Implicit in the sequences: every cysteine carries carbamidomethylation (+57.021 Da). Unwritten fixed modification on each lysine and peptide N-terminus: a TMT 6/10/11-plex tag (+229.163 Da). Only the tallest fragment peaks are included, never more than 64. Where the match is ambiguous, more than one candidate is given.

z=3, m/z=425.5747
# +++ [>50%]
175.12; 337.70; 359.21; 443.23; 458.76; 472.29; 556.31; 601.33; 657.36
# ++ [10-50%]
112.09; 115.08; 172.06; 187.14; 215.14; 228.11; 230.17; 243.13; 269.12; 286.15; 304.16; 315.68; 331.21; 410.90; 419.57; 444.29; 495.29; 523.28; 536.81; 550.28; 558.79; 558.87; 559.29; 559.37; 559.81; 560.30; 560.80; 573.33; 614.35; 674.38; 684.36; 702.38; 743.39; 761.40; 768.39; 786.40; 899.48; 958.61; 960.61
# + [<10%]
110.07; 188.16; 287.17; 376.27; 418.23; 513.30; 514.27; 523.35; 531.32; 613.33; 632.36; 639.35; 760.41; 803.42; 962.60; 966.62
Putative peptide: ELETLRER
Confidence: 0.99
Competing matches: none close
Mods: only the fixed ones
Elemental formula: C51[13C]4H96N15[15N]O18
Monoisotopic mass: 1273.7193 Da
Error: -13.3 ppm
Intensity explained: 66%
Bonds covered: 6 of 7
Protein match: Formin-like protein 1 (Fmnl1, Q9JL26)
Position in protein: 438-445
Protein's organism: Mus musculus
Order not shown by the fragments: L5-R6
Assigned peaks:
Imm-R-NH3: 112.09
y1: 175.12
TL-CO internal: 187.14
TL internal: 215.14
tag ion: 230.17
LE internal: 243.13
y2-H2O: 286.15
y4^2+: 287.17
y2: 304.16
a1: 331.21
y5^2+: 337.70
b1: 359.21
precursor-H2O^3+: 419.57
y3-NH3: 443.23
a2: 444.29
y7^2+: 458.76
b2: 472.29
y4-NH3: 556.31
a3: 573.33
b3: 601.33
y5-NH3: 657.36
y5: 674.38
b4-H2O: 684.36
b4: 702.38
y6-NH3: 786.40
y6: 803.42
y7-NH3: 899.48

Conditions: Species: Mus musculus. Sample details: run type: fraction series; material: striatum; mixed conditions: vehicle + L-dopa and sitagliptin + L-dopa; fraction: fraction 01. The protease here was trypsin. Setup: Orbitrap Exploris 240, HCD.